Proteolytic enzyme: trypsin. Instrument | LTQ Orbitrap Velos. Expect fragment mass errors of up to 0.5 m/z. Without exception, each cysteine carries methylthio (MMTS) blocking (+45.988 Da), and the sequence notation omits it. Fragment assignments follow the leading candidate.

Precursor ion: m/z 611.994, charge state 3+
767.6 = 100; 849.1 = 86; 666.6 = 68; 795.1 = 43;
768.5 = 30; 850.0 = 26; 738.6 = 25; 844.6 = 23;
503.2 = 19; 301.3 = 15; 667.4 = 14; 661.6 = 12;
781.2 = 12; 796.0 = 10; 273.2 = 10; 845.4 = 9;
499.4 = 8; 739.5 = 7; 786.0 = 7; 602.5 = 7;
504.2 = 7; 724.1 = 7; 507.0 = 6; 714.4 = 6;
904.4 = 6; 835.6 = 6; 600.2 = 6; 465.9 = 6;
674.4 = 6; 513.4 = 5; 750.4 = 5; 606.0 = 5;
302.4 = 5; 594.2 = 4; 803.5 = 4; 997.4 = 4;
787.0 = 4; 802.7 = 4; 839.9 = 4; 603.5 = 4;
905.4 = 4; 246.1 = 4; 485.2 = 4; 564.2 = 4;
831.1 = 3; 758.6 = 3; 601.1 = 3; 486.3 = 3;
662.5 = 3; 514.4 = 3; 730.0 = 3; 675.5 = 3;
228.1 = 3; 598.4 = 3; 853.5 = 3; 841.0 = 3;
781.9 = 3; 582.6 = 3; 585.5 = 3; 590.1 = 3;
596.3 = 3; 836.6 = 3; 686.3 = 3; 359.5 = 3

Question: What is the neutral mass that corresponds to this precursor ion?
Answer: The expression (m/z − 1.00728) × 3 evaluates to 1832.960 Da.

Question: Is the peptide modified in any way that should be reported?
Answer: No, nothing to report.

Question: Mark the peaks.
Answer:
y2 +VK: 246.1
y5 +PGL: 513.4
y8 +PFF: 904.4
y12^2: 666.6
y13^2 +D: 724.1
y14^2 +S: 767.6
y15^2 +Y: 849.1
b2 +HY: 301.3
b4 +SD: 503.2
b8^2: 465.9
b11^2 +PFF: 661.6
b13^2 +PG: 738.6
b14^2 +L: 795.1
b15^2 +V: 844.6
b4-H2O: 485.2
a2: 273.2
b4 iso1: 504.2
y8 iso1: 905.4

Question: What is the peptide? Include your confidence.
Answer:
* HYSDLSARPFFPGLVK - 0.99

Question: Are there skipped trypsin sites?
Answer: Missed cleavages: none.

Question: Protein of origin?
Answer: Nucleoside diphosphate kinase (BEMITA_LOCUS9747, A0A9P0AE04), residues 52 to 67.

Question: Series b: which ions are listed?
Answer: b2, b4, b8, b11, b13, b14 and b15.

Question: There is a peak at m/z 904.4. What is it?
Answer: m/z 904.4, ion y8, the last 8 residues (PFFPGLVK), charge 1+.